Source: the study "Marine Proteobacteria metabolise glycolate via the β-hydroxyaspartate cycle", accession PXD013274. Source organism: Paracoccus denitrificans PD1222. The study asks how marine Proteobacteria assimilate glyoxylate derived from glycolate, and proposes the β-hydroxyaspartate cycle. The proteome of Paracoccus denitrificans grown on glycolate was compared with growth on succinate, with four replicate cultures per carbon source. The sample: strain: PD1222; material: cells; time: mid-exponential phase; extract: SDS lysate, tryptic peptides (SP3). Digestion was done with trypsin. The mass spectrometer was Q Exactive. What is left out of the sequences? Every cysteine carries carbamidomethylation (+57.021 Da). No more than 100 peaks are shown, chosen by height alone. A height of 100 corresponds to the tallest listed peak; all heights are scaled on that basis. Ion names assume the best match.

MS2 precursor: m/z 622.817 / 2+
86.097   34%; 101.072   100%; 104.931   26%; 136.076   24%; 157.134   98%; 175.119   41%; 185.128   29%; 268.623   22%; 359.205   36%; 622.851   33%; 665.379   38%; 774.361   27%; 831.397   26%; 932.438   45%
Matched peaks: 175.119 = y1, 359.205 = y3, 774.361 = y7, 831.397 = y8, 932.438 = y9, 185.128 = b2, 157.134 = a2, 86.097 = imm L/I, 101.072 = imm Q
Interpretation: ALQTGENATPSR (high, 99%)
Mods: none | Chemical formula: C50H85N17O20 | Monoisotopic mass: 1243.6157 Da | Share of listed intensity explained: 75% | Bond coverage: 6 of 11 | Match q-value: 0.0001 | Observed mass: 1243.619 Da | Stretches of unproven order: A1-L2, E6-T9, P10-S11